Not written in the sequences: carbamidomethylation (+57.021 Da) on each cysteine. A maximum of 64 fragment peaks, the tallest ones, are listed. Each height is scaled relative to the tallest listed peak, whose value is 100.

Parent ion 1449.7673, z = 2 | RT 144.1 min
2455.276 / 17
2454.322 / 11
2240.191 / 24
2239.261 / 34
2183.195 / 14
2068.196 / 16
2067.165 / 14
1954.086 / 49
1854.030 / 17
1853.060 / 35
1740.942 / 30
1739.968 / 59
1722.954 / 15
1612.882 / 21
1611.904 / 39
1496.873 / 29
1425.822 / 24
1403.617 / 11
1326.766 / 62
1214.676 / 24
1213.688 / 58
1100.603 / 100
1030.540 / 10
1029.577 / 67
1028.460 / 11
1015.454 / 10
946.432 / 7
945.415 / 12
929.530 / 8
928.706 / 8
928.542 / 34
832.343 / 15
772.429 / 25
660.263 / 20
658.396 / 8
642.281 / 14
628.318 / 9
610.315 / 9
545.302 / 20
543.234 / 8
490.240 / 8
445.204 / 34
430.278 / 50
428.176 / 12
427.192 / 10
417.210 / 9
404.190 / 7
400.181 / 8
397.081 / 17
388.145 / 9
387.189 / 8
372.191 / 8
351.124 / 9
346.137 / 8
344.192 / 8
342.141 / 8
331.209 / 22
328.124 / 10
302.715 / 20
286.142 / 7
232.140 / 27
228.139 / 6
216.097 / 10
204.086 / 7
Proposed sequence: SGSNVSQGDITIQDAVLLATGVNIDVVGR (prob. 99%)
Chemical formula: C122H208N36O45; Calculated monoisotopic mass: 2897.5094 Da; Error: +3.7 ppm; Explained intensity: 69%; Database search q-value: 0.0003; From protein: Uterine Lumin Expressed/locailized (ule-5, Q9XWT3); Position in protein: 120-148; Protein's organism: Caenorhabditis elegans
Labelled peaks: 1100.603 -> y11, 1029.577 -> y10, 1326.766 -> y13, 1739.968 -> y17, 1213.688 -> y12, 430.278 -> y4, 1954.086 -> y19, 1611.904 -> y16, 1853.060 -> y18, 445.204 -> b5, 2239.261 -> y22, 1496.873 -> y15, 232.140 -> y2, 772.429 -> y7, 1425.822 -> y14, 331.209 -> y3, 545.302 -> y5, 1722.954 -> y17-NH3, 832.343 -> b9, 642.281 -> b7-H2O, 2067.165 -> y20, 945.415 -> b10, 428.176 -> b5-NH3, 2454.322 -> y24, 1028.460 -> b11-H2O, 328.124 -> b4-H2O, 427.192 -> b5-H2O, 216.097 -> internal SQ, 417.210 -> a5, 388.145 -> internal SQGD, 346.137 -> b4, 658.396 -> y6, 387.189 -> internal GDIT

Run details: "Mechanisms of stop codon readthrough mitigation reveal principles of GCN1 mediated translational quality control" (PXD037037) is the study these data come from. The study's record names Caenorhabditis elegans and Homo sapiens. Enzyme: trypsin. The mass spectrometer used was Q Exactive HF, with HCD as the fragmentation method.